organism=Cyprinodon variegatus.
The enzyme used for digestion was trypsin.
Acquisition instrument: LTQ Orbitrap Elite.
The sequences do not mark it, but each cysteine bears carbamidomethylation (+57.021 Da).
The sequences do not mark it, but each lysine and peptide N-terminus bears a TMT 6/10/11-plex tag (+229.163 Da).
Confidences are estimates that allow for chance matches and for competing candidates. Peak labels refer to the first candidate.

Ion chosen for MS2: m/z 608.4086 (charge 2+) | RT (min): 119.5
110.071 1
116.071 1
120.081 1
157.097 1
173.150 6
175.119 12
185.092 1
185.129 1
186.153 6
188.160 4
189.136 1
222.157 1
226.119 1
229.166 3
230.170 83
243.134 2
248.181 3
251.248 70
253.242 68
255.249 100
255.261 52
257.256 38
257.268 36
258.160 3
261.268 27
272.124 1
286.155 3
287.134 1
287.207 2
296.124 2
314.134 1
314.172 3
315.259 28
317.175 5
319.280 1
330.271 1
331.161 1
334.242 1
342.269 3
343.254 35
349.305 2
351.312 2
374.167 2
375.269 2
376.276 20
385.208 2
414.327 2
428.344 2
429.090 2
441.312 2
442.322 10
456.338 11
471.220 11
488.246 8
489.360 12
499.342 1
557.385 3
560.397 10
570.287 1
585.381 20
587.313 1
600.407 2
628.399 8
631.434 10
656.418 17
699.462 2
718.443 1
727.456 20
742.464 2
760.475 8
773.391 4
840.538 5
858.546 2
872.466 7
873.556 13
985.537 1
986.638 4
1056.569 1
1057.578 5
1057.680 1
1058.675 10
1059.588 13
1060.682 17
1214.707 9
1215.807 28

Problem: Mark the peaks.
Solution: {"376.276": "y(1) +K", "489.360": "y(2) +L", "560.397": "y(3) +A", "631.434": "y(4) +A", "760.475": "y(5) +E", "873.556": "y(6) +L", "343.254": "b(1) +I", "456.338": "b(2) +L", "585.381": "b(3) +E", "656.418": "b(4) +A", "727.456": "b(5) +A", "840.538": "b(6) +L", "742.464": "y(5)-H2O", "315.259": "a(1)", "428.344": "a(2)", "557.385": "a(3)", "699.462": "a(5)", "1215.807": "precursor", "272.124": "internal-EAA", "314.172": "internal-LEA", "385.208": "internal-LEAA", "230.170": "cleaved tag"}

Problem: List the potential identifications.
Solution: ILEAALK - firm
Likely interfering peptide: LVWVPSER (2+), giving y(1) 175.119, b(2) 442.322, y(4) 488.246, y(5) 587.313, b(3) 628.399, y(6) 773.391, y(7) 872.466